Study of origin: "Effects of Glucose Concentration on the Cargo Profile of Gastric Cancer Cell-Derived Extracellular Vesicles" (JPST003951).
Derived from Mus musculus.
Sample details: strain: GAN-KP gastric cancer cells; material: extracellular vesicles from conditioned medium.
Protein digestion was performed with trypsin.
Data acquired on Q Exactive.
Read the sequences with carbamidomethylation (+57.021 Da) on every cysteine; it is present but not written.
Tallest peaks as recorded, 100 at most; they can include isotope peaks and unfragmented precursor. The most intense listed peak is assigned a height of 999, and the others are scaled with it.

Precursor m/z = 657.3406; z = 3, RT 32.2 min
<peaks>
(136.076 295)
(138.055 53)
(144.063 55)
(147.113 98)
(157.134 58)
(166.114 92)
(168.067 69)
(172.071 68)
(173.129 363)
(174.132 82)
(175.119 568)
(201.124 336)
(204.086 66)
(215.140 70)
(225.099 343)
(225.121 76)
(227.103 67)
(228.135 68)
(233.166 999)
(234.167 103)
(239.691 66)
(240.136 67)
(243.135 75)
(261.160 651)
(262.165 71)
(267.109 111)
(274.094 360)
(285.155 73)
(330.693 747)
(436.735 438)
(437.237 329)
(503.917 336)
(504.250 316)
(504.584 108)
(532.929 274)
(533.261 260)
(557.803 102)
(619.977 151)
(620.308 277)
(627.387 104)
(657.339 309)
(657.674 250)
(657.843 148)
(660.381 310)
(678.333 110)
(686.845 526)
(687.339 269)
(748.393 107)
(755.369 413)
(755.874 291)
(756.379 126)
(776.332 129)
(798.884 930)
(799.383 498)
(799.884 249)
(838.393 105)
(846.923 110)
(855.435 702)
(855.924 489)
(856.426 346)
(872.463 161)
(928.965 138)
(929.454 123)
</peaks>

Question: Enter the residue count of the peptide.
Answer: A total of 16 residues.

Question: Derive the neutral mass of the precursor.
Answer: The m/z less the proton mass (1.00728), all multiplied by 3, is 1969.000 Da.

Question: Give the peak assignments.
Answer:
175.119 → y1
166.114 → y2++
660.381 → y5
330.693 → y5++
872.463 → y7
436.735 → y7++
557.803 → y9++
686.845 → y11++
755.369 → y12++
798.884 → y13++
532.929 → y13+++
855.435 → y14++
928.965 → y15++
261.160 → b2
678.333 → y11-NH3++
846.923 → y14-NH3++
233.166 → a2
657.339 → p+++
173.129 → internal-LS-CO
201.124 → internal-LS
215.140 → internal-EL-CO
225.099 → internal-SH
227.103 → internal-EP
243.135 → internal-EL
267.109 → internal-HE
174.132 → internal-LS-CO isotope
234.167 → a2 isotope
262.165 → b2 isotope
437.237 → y7++ isotope
533.261 → y13+++ isotope
657.674 → p+++ isotope
755.874 → y12++ isotope
756.379 → y12++ 2nd isotope
799.383 → y13++ isotope
799.884 → y13++ 2nd isotope

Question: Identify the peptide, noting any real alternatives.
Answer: IFLSHEELEPDSIERR [99%]